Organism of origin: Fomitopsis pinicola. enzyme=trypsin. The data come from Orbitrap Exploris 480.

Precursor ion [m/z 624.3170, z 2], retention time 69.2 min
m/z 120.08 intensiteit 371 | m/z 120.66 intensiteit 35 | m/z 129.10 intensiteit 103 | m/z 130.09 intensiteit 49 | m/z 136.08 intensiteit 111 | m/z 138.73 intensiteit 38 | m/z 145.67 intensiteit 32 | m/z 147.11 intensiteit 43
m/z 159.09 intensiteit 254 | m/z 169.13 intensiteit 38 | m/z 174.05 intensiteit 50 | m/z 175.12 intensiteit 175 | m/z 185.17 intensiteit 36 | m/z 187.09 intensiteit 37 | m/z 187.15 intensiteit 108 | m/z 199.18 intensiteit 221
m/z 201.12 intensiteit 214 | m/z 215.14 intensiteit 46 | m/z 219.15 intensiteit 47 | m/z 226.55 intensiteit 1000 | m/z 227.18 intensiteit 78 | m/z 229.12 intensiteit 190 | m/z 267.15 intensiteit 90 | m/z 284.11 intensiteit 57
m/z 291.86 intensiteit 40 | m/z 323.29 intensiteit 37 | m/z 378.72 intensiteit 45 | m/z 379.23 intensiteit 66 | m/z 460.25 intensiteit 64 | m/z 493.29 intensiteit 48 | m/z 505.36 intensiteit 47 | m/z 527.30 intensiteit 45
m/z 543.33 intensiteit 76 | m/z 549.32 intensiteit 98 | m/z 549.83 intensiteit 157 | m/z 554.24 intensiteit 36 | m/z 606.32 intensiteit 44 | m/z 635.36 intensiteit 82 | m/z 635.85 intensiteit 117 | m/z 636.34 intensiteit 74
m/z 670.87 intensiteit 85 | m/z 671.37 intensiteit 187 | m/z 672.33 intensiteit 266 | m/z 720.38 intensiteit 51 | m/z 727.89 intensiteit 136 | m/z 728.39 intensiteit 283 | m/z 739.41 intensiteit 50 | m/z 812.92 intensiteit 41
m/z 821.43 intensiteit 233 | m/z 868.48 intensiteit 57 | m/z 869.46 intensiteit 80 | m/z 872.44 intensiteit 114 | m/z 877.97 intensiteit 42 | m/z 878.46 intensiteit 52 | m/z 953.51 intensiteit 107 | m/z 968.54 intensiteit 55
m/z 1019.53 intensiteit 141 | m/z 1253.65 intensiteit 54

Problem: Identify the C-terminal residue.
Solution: Residue: arginine (R).

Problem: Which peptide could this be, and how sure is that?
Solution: VEFSLPDVEGR, almost certain

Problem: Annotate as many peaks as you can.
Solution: {"175.12": "y1", "460.25": "y4", "672.33": "y6", "872.44": "y8", "229.12": "b2", "201.12": "a2", "120.08": "immonium F"}

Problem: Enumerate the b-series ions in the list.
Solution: b2.

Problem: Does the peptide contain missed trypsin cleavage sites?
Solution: None.

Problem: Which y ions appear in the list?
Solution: y1, y4, y6 and y8.

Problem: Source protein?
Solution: 26S proteasome regulatory subunit 7 homolog (DAEQUDRAFT_738388, A0A165Q663, Daedalea quercina), residues 336 to 346; the same sequence is also encoded elsewhere (other genes: 1).